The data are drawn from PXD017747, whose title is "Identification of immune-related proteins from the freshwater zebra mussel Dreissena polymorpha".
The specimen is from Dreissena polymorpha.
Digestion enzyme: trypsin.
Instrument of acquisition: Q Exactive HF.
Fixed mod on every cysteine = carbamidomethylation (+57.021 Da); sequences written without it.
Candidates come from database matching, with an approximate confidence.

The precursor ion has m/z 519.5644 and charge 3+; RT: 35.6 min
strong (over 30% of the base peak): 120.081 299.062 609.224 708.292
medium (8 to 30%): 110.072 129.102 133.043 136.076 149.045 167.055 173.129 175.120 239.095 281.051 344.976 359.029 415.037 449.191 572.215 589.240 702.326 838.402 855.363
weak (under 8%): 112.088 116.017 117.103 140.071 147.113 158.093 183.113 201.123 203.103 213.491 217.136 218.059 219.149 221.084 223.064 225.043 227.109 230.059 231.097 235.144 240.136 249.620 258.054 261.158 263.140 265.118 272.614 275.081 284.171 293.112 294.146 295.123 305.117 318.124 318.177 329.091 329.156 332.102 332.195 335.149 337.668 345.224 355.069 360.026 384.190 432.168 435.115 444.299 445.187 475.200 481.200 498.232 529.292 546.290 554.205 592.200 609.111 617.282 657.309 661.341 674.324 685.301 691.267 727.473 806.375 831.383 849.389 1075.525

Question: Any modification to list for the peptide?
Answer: No, none to report.

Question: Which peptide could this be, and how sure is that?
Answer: KEGCNLFVCNCR, almost certain

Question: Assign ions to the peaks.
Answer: 120.081 = immonium F, 609.224 = y(4), 708.292 = y(5), 855.363 = y(6), 589.240 = b(5), 702.326 = b(6), 572.215 = b(5)-NH3, 449.191 = y(3), 175.120 = y(1), 133.043 = immonium C(cam), 592.200 = y(4)-NH3, 432.168 = y(3)-NH3, 849.389 = b(7), 275.081 = internal CN, 318.124 = y(2)-NH3, 335.149 = y(2), 685.301 = b(6)-NH3, 240.136 = b(2)-H2O, 445.187 = internal GCNL, 158.093 = y(1)-NH3, 691.267 = y(5)-NH3, 305.117 = y(4)^2+, 332.102 = internal GCN, 475.200 = b(4), 218.059 = internal GC, 435.115 = internal CNC, 831.383 = b(7)-H2O, 295.123 = b(5)^2+, 261.158 = internal LF, 112.088 = immonium R-NH3

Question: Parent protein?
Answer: Uncharacterized protein (DPMN_031328, A0A9D4M2D1), residues 54 to 65.